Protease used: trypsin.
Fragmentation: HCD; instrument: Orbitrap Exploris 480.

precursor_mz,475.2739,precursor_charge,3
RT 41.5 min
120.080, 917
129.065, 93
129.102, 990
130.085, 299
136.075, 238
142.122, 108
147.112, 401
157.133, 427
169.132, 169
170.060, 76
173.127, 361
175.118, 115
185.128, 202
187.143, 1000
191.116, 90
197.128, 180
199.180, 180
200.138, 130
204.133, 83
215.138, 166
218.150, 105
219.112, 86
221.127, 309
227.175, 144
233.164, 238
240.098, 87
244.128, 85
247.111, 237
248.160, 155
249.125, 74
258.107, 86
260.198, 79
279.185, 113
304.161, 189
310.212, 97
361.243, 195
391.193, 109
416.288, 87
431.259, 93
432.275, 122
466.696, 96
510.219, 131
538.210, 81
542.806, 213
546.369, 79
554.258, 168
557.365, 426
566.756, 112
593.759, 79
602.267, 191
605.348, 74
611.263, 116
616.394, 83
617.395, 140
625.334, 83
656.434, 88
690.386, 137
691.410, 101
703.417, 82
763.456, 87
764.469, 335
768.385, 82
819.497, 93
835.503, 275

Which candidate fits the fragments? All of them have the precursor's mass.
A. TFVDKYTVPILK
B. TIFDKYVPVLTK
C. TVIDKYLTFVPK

(B)

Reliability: firm, 99%
Assigned peaks:
  120.080 imm(F)
  129.102 y1-H2O
  130.085 y1-NH3
  136.075 imm(Y)
  147.112 y1
  187.143 a2
  197.128 b2-H2O
  215.138 b2
  248.160 y2
  279.185 y5^2
  310.212 int PVL
  361.243 y3
  554.258 int FDKY
  557.365 y5
  605.348 y10^2
  656.434 y6
  768.385 b6
  819.497 y7